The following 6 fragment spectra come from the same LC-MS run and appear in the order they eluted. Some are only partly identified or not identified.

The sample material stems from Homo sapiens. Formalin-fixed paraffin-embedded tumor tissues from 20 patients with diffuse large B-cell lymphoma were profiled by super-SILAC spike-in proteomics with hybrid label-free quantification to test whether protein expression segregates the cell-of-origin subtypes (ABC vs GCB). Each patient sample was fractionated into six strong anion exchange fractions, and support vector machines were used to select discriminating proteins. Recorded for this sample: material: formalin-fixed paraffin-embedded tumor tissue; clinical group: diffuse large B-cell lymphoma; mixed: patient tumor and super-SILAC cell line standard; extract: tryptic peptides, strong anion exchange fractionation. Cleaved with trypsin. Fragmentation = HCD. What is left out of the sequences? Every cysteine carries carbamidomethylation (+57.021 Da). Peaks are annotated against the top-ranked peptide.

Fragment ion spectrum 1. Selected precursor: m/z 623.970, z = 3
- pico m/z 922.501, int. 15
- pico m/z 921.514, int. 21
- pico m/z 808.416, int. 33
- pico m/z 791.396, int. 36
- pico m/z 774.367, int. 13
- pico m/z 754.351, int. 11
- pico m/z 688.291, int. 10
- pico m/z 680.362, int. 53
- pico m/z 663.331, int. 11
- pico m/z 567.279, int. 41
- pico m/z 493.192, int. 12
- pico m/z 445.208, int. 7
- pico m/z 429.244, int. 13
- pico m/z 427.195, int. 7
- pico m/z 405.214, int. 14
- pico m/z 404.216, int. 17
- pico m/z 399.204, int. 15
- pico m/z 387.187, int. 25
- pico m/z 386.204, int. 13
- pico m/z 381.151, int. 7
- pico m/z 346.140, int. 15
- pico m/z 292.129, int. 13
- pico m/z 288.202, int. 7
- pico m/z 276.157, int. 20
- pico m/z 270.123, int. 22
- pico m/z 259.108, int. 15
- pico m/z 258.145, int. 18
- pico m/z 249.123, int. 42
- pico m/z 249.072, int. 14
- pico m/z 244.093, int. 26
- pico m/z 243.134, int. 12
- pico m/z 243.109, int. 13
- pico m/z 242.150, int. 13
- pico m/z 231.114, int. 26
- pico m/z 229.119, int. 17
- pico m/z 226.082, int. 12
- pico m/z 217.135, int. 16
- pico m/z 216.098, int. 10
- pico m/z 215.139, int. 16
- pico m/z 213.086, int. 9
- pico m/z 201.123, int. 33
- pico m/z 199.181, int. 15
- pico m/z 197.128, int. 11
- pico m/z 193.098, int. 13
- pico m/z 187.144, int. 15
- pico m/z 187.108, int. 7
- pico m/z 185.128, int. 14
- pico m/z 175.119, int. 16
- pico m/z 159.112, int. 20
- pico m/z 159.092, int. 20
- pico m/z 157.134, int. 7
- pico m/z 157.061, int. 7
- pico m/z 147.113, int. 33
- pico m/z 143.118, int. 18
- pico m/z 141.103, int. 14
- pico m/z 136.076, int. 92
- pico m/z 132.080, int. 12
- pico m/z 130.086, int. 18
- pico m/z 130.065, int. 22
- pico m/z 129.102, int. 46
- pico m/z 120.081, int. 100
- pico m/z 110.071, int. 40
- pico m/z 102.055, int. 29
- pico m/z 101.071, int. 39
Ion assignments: 147.113 y1, 276.157 y2, 404.216 y3, 567.279 y4, 680.362 y5, 808.416 y6, 921.514 y7, 129.102 y1-H2O, 130.086 y1-NH3, 258.145 y2-H2O, 386.204 y3-H2O, 387.187 y3-NH3, 663.331 y5-NH3, 791.396 y6-NH3, 259.108 b2-H2O, 346.140 b3-H2O, 445.208 b4-H2O, 688.291 b6-H2O, 102.055 a1, 249.123 a2, 159.112 SV-CO internal, 187.108 SV internal, 216.098 NE-CO internal, 226.082 NE-H2O internal, 242.150 QL internal, 243.109 NQ internal, 244.093 NE internal, 292.129 YQ internal, 405.214 QLY internal, 101.071 imm Q, 120.081 imm F, 136.076 imm Y
Putative peptide: EFSVNENQLQLYQEK selected as M+1 [possible]; alternatively EFSVNEN[Deamidated]QLQLYQEK [unlikely]; alternatively EFSVNENQ[Deamidated]LQLYQEK [unlikely]; alternatively EFSVN[Deamidated]ENQLQLYQEK [unlikely]

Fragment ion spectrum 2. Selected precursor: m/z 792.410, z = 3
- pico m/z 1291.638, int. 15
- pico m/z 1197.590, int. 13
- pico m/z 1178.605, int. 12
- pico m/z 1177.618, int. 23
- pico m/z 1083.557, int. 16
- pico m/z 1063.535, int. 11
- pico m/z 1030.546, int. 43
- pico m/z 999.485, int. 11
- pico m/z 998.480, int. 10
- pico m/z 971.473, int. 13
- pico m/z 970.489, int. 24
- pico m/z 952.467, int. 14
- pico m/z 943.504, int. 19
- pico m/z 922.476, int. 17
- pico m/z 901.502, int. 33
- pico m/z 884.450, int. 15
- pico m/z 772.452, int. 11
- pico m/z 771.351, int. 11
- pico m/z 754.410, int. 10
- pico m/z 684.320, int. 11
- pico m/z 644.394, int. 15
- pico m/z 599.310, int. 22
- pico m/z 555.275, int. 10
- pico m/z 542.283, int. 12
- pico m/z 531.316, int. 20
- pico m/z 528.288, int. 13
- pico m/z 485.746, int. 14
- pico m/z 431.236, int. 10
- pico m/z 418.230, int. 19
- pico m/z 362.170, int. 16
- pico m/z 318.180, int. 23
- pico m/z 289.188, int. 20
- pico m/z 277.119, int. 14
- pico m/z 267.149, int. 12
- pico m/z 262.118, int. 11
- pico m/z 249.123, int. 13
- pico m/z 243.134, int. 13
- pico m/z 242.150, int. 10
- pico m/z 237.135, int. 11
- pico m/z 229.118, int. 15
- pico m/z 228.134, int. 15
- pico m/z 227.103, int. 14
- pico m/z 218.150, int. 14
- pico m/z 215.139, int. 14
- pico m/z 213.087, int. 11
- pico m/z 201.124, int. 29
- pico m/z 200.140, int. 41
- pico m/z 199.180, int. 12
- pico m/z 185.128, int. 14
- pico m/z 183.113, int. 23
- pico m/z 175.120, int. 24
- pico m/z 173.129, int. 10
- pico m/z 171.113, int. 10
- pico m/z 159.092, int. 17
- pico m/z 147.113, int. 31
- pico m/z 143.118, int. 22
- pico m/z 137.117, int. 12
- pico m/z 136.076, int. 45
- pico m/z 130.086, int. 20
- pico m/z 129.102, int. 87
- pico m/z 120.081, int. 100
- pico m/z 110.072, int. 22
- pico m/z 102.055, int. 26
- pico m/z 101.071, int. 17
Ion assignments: 147.113 y1, 218.150 y2, 289.188 y3, 418.230 y4, 531.316 y5, 644.394 y6, 772.452 y7, 901.502 y8, 1030.546 y9, 1177.618 y10, 200.140 b2, 970.489 b9, 485.746 b9(2+), 1083.557 b10, 542.283 b10(2+), 129.102 y1-H2O, 130.086 y1-NH3, 201.124 y2-NH3, 183.113 b2-NH3, 952.467 b9-H2O, 215.139 TL internal, 229.118 LD internal, 242.150 QI internal, 243.134 LE internal, 249.123 FE-CO internal, 277.119 FE internal, 101.071 imm Q, 102.055 imm E, 120.081 imm F
Putative peptide: AKPKQ[Deamidated]ADETLDFEEQILEAAK [likely]; alternatively AKPKQADETLDFEEQILEAAK selected as M+1 [unlikely]

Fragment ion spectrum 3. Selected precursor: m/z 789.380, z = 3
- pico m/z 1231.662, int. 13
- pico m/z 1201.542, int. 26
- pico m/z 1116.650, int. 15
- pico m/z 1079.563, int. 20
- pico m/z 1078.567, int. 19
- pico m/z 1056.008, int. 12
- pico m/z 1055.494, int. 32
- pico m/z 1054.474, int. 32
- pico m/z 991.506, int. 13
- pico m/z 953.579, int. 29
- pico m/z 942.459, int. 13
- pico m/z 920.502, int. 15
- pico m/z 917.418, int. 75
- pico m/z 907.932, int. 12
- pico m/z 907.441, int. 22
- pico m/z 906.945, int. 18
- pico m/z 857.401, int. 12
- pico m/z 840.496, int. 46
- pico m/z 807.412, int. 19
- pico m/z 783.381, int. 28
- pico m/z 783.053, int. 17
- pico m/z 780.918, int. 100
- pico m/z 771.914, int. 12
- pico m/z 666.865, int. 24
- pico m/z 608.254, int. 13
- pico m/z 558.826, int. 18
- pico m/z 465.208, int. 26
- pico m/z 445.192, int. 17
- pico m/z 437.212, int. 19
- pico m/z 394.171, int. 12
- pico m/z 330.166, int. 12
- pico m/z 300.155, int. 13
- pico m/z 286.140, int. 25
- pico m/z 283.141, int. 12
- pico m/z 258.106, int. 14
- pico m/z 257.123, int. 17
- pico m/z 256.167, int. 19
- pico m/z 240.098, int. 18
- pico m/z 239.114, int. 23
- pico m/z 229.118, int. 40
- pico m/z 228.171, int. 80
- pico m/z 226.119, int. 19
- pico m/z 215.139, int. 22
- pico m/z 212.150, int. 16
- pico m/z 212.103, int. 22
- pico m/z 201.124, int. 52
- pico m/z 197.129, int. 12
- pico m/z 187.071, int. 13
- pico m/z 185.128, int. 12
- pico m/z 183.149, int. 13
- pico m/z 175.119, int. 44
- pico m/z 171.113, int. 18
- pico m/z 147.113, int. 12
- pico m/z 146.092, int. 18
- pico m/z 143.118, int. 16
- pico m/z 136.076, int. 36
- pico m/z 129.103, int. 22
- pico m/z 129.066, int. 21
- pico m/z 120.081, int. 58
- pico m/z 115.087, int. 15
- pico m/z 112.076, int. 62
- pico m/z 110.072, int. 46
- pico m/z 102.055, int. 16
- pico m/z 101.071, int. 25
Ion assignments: 175.119 y1, 917.418 y7, 1054.474 y8, 1201.542 y9, 857.401 y14(2+), 906.945 y15(2+), 942.459 y16(2+), 257.123 b2, 239.114 b2-H2O, 240.098 b2-NH3, 394.171 b4-NH3, 465.208 b5-NH3, 101.071 a1, 783.053 precursor-H2O(3+), 783.381 precursor-NH3(3+), 226.119 GPA internal, 283.141 QGP internal, 286.140 AVD internal, 110.072 imm H, 120.081 imm F, 136.076 imm Y, 907.441 y15(2+) isotope
Putative peptide: QQGPAAVDAVNIFHPYFYGDR selected as M+1 [possible]; alternatively Q[Deamidated]QGPAAVDAVNIFHPYFYGDR [unlikely]; alternatively QQ[Deamidated]GPAAVDAVNIFHPYFYGDR [unlikely]

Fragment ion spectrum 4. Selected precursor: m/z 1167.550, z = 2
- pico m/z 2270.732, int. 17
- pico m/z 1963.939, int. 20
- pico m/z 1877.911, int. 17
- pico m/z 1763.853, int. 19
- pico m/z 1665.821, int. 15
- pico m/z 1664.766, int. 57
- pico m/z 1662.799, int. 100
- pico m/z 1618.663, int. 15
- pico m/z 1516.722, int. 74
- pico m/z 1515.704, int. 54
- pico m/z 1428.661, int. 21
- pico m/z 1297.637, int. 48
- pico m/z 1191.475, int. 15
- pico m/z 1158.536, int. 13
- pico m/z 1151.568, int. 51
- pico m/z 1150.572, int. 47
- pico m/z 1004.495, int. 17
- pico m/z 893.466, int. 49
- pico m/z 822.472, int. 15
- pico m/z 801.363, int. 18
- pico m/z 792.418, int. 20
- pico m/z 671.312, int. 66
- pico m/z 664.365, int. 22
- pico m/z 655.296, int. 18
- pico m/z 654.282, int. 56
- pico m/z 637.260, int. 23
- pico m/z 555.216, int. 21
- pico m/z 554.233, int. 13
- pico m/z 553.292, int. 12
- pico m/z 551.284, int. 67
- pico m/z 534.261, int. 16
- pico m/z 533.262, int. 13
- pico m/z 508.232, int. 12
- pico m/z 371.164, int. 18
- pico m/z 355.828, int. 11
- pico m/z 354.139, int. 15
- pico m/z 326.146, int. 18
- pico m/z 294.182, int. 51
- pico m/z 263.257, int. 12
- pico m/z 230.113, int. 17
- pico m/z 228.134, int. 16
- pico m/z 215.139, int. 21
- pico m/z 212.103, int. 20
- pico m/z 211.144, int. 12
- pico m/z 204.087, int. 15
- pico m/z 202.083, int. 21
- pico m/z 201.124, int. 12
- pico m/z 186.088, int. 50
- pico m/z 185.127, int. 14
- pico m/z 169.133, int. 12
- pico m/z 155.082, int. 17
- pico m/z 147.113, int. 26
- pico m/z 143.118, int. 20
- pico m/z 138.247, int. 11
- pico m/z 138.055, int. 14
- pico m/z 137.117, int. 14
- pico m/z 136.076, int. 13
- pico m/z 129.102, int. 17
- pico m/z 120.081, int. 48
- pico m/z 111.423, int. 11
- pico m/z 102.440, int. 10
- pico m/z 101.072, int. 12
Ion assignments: 147.113 y1, 294.182 y2, 551.284 y4, 664.365 y5, 792.418 y6, 893.466 y7, 1150.572 y9, 1297.637 y10, 1428.661 y11, 1515.704 y12, 1662.799 y13, 186.088 b3, 371.164 b5, 671.312 b8, 129.102 y1-H2O, 533.262 y4-H2O, 534.261 y4-NH3, 1004.495 y8-NH3, 354.139 b5-NH3, 554.233 b7-H2O, 555.216 b7-NH3, 654.282 b8-NH3, 801.363 b9-NH3, 101.072 a2, 1158.536 precursor-NH3(2+), 202.083 NS internal, 212.103 QT-H2O internal, 230.113 QT internal, 120.081 imm F, 1151.568 y9 isotope
Putative peptide: AGGANSNVFSMFEQTQIQEFK selected as M+1 [probable]
PTMs: none; Intensity explained: 64%

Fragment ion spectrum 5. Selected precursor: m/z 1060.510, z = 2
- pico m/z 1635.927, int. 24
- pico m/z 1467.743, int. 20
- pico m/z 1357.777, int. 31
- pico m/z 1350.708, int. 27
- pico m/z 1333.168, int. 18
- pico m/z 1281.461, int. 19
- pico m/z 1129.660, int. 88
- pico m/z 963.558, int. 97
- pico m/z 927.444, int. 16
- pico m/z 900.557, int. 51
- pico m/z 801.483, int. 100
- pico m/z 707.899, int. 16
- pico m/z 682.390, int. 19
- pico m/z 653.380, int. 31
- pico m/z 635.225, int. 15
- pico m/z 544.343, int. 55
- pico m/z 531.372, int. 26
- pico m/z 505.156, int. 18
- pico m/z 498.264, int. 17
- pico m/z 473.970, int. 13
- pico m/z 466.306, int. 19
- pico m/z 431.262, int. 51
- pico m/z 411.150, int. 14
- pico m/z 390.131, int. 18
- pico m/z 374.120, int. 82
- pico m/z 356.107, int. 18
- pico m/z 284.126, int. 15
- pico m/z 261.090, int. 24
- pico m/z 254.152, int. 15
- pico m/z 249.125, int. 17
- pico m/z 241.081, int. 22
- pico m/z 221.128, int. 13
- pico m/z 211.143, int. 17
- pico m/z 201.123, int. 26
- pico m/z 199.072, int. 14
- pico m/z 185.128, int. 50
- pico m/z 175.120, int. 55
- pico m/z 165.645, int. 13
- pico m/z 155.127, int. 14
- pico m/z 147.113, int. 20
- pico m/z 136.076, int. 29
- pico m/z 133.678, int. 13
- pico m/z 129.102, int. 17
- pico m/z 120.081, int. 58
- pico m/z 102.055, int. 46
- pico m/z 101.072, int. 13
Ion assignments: 147.113 y1, 431.262 y4, 544.343 y5, 801.483 y8, 900.557 y9, 1129.660 y11, 1357.777 y13, 374.120 b3, 505.156 b4, 129.102 y1-H2O, 356.107 b3-H2O, 102.055 a1, 201.123 SI internal, 261.090 EM internal, 390.131 EME internal, 101.072 imm Q
Putative peptide: EDEMEEN[Deamidated]LTQVGSILGNLK [confident]
PTMs: deamidation on N7; Intensity explained: 47%

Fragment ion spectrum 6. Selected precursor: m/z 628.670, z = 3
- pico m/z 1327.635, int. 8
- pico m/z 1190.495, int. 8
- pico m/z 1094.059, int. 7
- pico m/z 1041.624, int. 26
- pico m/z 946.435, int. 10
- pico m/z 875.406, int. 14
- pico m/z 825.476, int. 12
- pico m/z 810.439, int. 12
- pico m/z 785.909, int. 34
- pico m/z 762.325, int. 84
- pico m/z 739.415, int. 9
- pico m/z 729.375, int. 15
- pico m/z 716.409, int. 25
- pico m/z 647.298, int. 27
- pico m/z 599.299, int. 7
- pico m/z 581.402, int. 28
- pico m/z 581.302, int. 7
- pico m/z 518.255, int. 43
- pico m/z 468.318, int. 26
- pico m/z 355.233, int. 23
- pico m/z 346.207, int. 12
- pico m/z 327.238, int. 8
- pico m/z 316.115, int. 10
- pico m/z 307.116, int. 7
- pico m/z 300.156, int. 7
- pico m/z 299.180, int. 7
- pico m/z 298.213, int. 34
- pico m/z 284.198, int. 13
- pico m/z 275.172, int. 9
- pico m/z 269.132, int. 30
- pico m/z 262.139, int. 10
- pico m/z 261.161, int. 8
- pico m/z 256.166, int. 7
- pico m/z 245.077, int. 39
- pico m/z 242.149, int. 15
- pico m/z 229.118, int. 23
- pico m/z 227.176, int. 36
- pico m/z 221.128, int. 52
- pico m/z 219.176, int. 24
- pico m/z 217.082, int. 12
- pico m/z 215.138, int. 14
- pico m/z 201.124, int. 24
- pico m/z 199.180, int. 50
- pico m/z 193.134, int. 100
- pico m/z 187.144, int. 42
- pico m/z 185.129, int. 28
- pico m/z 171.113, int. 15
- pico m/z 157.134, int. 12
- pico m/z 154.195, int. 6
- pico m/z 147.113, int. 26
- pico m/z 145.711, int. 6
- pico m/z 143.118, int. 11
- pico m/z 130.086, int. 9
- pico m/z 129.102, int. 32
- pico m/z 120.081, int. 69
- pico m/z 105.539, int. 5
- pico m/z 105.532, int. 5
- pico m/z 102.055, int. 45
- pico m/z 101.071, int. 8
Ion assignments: 147.113 y1, 275.172 y2, 346.207 y3, 518.255 y5, 647.298 y6, 762.325 y7, 875.406 y8, 946.435 y9, 227.176 b2, 298.213 b3, 468.318 b5, 581.402 b6, 129.102 y1-H2O, 130.086 y1-NH3, 199.180 a2, 242.149 AIG internal, 284.198 IGL internal, 300.156 ALD internal, 316.115 N[Deamidated]EA internal, 355.233 LAIG internal, 101.071 imm Q, 102.055 imm E
Putative peptide: ILAIGLIN[Deamidated]EALDEGDAQK [probable]
PTMs: deamidation on N8; Intensity explained: 43%